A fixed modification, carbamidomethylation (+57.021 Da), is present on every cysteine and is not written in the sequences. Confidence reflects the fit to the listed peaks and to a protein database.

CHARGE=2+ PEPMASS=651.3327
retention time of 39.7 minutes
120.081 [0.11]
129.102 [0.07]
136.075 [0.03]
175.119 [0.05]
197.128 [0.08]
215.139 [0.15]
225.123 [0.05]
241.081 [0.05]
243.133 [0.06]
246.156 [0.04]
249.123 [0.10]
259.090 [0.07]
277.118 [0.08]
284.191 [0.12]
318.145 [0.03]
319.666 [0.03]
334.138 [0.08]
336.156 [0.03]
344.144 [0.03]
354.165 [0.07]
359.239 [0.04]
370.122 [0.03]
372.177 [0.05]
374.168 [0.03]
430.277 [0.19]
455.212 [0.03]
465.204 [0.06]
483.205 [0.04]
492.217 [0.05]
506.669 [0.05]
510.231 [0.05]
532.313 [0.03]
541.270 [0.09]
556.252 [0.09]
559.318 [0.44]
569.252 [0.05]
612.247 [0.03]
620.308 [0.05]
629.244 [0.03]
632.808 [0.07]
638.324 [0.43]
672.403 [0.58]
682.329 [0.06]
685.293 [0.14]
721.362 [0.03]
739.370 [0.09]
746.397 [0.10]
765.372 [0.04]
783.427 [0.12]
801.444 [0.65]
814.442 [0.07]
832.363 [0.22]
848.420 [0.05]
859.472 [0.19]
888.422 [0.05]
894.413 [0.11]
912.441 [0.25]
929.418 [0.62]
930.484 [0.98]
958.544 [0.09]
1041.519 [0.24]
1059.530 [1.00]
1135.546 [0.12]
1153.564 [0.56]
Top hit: ELEEEIEALAR
Confidence: almost certain
Mods: none
Elemental formula: C55H92N14O22
Monoisotopic mass: 1300.6511 Da
Precursor mass error: -0.2 ppm
Intensity explained: 51%
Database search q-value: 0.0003
Precursor neutral mass: 1300.651 Da
Ions assigned:
120.081 [0.11] [n/a]
129.102 [0.07] [n/a]
136.075 [0.03] [n/a]
175.119 [0.05] [y1]
197.128 [0.08] [n/a]
215.139 [0.15] [a2]
225.123 [0.05] [b2-H2O]
241.081 [0.05] [int(EE-H2O)]
243.133 [0.06] [b2]
246.156 [0.04] [y2]
249.123 [0.10] [n/a]
259.090 [0.07] [int(EE)]
277.118 [0.08] [n/a]
284.191 [0.12] [n/a]
318.145 [0.03] [n/a]
319.666 [0.03] [n/a]
334.138 [0.08] [n/a]
336.156 [0.03] [n/a]
344.144 [0.03] [n/a]
354.165 [0.07] [b3-H2O]
359.239 [0.04] [y3]
370.122 [0.03] [n/a]
372.177 [0.05] [b3]
374.168 [0.03] [n/a]
430.277 [0.19] [y4]
455.212 [0.03] [n/a]
465.204 [0.06] [n/a]
483.205 [0.04] [b4-H2O]
492.217 [0.05] [n/a]
506.669 [0.05] [n/a]
510.231 [0.05] [n/a]
532.313 [0.03] [n/a]
541.270 [0.09] [n/a]
556.252 [0.09] [n/a]
559.318 [0.44] [y5]
569.252 [0.05] [n/a]
612.247 [0.03] [b5-H2O]
620.308 [0.05] [n/a]
629.244 [0.03] [n/a]
632.808 [0.07] [n/a]
638.324 [0.43] [n/a]
672.403 [0.58] [y6]
682.329 [0.06] [n/a]
685.293 [0.14] [n/a]
721.362 [0.03] [n/a]
739.370 [0.09] [n/a]
746.397 [0.10] [n/a]
765.372 [0.04] [n/a]
783.427 [0.12] [y7-H2O]
801.444 [0.65] [y7]
814.442 [0.07] [n/a]
832.363 [0.22] [n/a]
848.420 [0.05] [n/a]
859.472 [0.19] [n/a]
888.422 [0.05] [n/a]
894.413 [0.11] [n/a]
912.441 [0.25] [n/a]
929.418 [0.62] [n/a]
930.484 [0.98] [y8]
958.544 [0.09] [n/a]
1041.519 [0.24] [y9-H2O]
1059.530 [1.00] [y9]
1135.546 [0.12] [n/a]
1153.564 [0.56] [n/a]
Likely also present: GVHGAM[+15.9949]LTEIPFEYMSR/3 at m/z 651.98, with y4 at 556.25, b6 at 569.25, b7 at 682.33, y5 at 685.29, y6 at 832.36, y7 at 929.42

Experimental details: The sample is from Polytomella sp. SAG 198.80. Proteins were digested with trypsin. Recorded on Q Exactive HF.